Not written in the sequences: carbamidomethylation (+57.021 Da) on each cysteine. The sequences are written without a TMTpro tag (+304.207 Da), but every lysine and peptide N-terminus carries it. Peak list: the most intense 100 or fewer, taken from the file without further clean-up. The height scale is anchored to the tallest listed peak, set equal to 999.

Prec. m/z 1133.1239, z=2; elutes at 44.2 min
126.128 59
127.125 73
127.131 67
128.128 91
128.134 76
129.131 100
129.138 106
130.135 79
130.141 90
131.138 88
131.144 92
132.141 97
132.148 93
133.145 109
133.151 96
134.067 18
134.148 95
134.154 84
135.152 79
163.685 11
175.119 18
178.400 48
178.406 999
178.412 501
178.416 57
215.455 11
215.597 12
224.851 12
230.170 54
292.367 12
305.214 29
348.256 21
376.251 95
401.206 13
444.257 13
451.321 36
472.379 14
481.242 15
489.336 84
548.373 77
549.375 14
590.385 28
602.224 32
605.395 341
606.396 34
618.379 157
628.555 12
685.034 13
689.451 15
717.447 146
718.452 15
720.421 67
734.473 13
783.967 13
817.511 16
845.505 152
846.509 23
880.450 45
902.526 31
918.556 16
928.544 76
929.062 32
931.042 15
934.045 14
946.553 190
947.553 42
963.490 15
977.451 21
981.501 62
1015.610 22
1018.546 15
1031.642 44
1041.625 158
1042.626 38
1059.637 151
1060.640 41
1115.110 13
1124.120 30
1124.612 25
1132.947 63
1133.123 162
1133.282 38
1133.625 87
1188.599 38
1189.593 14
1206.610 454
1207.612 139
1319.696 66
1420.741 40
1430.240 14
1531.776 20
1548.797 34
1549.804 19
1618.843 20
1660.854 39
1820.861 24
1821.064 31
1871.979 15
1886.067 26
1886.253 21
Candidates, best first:
* ALEVQTLPQTCDGPK (0.99)
Calculated mass: 2264.2332 Da; Error: +0.0 ppm; Explained intensity: 69%; Residues whose order the peaks leave open: P8-Q9
Identified fragments: 451.321 is y1; 548.373 is y2; 605.395 is y3; 720.421 is y4; 880.450 is y5; 981.501 is y6; 1206.610 is y8; 1319.696 is y9; 1420.741 is y10; 1548.797 is y11; 376.251 is b1; 489.336 is b2; 618.379 is b3; 717.447 is b4; 845.505 is b5; 946.553 is b6; 1059.637 is b7; 1660.854 is b12; 963.490 is y6-18; 1188.599 is y8-18; 1531.776 is y11-17; 1871.979 is y14-18; 928.544 is b6-18; 1041.625 is b7-18; 348.256 is a1; 590.385 is a3; 689.451 is a4; 817.511 is a5; 918.556 is a6; 1031.642 is a7; 1124.120 is p-18^2; 1133.123 is p^2; 602.224 is int. PQTCD; 305.214 is whole tag; 126.128 is tag reporter; 127.125 is tag reporter; 127.131 is tag reporter; 128.128 is tag reporter; 128.134 is tag reporter; 129.131 is tag reporter; 129.138 is tag reporter; 130.135 is tag reporter; 130.141 is tag reporter; 131.138 is tag reporter; 131.144 is tag reporter; 132.141 is tag reporter; 132.148 is tag reporter; 133.145 is tag reporter; 133.151 is tag reporter; 134.148 is tag reporter; 134.154 is tag reporter; 135.152 is tag reporter; 549.375 is y2 iso1; 606.396 is y3 iso1; 718.452 is b4 iso1; 846.509 is b5 iso1; 947.553 is b6 iso1; 1042.626 is b7-18 iso1; 1060.640 is b7 iso1; 1124.612 is p-18^2 iso1; 1133.625 is p^2 iso1; 1189.593 is y8-18 iso1; 1207.612 is y8 iso1; 1549.804 is y11 iso1

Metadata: The sample originates from Homo sapiens. The sample: strain: HCT116; material: cell lysate; extract: soluble fraction after 48-58 °C heat gradient; multiplexed treatments: water control, O-acetyl-ADP-ribose, ADP-ribose, nicotinamide, NAD, AMP (1 mM each). The proteins had been digested by trypsin. Fragment spectra were generated by HCD and measured on Orbitrap Fusion Lumos.